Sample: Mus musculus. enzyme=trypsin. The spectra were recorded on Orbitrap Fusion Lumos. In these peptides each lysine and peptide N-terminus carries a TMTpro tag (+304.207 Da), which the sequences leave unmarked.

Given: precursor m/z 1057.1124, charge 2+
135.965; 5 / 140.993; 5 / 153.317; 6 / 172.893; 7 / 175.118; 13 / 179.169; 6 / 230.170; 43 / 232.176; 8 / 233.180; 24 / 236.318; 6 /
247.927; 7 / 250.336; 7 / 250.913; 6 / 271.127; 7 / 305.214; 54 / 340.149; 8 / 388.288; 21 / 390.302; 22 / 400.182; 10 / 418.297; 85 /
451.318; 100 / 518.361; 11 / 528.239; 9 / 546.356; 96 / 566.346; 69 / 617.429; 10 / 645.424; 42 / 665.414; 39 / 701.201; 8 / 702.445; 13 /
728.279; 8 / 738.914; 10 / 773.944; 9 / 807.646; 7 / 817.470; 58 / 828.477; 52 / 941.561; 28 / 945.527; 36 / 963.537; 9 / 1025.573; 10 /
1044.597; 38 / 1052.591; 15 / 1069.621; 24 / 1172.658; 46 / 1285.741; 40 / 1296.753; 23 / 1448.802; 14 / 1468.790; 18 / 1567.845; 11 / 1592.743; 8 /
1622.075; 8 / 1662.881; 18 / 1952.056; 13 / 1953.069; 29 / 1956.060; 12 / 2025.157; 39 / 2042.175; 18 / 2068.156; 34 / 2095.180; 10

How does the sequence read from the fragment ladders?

The neutral mass calculated from the precursor m/z 1057.1124 and charge 2+ is 2112.210 Da.

y series read C-terminus first; origin at water plus a proton (19.018):
y1 451.318: +432.300 = K(+304.21)
y2 566.346: +115.028 = D
y3 665.414: +99.068 = V
y4 828.477: +163.063 = Y
y5 941.561: +113.084 = L/I
y6 1069.621: +128.060 = Q
y8 1296.753: +227.132 = perhaps A + R, or L/I + N, or Q + V (order unknown)
y10 1468.790: +172.037 = perhaps D + G (order unknown)
Gap from the last y ion to MH+: 644.43 = a gap, not read here

Reading the b ions from the N-terminus, with a proton (1.007) as the start:
b1 418.297: +417.290 = L/I with the terminal +304.21
b2 546.356: +128.059 = Q
b3 645.424: +99.068 = V
b4 702.445: +57.021 = G
b5 817.470: +115.025 = D
b6 945.527: +128.057 = Q
b7 1044.597: +99.070 = V
b8 1172.658: +128.061 = Q
b9 1285.741: +113.083 = L/I
b10 1448.802: +163.061 = Y
Interval from the last b ion to the full peptide (MH+ less H2O): 646.40 = a gap, not read here

Calculated mass 2112.208 Da; matched peptide LQVGDQVQLYVDK. Note that the steps do not separate L from I.

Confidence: high, 99%
Fragment ions: 305.214 is tag ion, 390.302 is a1+, 400.182 is internal-QVGD, 418.297 is b1+, 451.318 is y1+, 518.361 is a2+, 546.356 is b2+, 566.346 is y2+, 617.429 is a3+, 645.424 is b3+, 665.414 is y3+, 702.445 is b4+, 817.470 is b5+, 828.477 is y4+, 941.561 is y5+, 945.527 is b6+, 1044.597 is b7+, 1052.591 is y6-NH3+, 1069.621 is y6+, 1172.658 is b8+, 1285.741 is b9+, 1296.753 is y8+, 1448.802 is b10+, 1468.790 is y10+